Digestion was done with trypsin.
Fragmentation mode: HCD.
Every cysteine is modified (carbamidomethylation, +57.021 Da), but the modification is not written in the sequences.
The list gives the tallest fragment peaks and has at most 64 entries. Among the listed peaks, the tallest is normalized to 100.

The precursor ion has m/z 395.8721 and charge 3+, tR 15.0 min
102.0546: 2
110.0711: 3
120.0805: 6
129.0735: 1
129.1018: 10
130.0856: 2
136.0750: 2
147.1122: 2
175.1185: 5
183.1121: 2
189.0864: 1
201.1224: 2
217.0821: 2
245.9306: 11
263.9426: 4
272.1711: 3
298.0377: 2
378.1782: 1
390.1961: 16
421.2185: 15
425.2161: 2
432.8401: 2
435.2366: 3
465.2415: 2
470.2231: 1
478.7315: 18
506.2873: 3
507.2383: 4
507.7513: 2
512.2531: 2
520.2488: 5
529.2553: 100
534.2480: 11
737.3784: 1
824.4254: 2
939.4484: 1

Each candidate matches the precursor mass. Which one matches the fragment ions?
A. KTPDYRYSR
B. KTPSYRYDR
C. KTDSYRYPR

The peptide is KTDSYRYPR (C). b and y ion matches: 4 for A, 3 for B and 6 for C.

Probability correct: 99%
Interpreted peaks:
* 136.0750 = immonium Y
* 175.1185 = y1
* 189.0864 = TD-CO internal
* 217.0821 = TD internal
* 272.1711 = y2
* 390.1961 = p-NH3^3+
* 421.2185 = y6^2+
* 435.2366 = y3
* 470.2231 = y7-NH3^2+
* 478.7315 = y7^2+
* 520.2488 = y8-H2O^2+
* 529.2553 = y8^2+
* 737.3784 = y5-NH3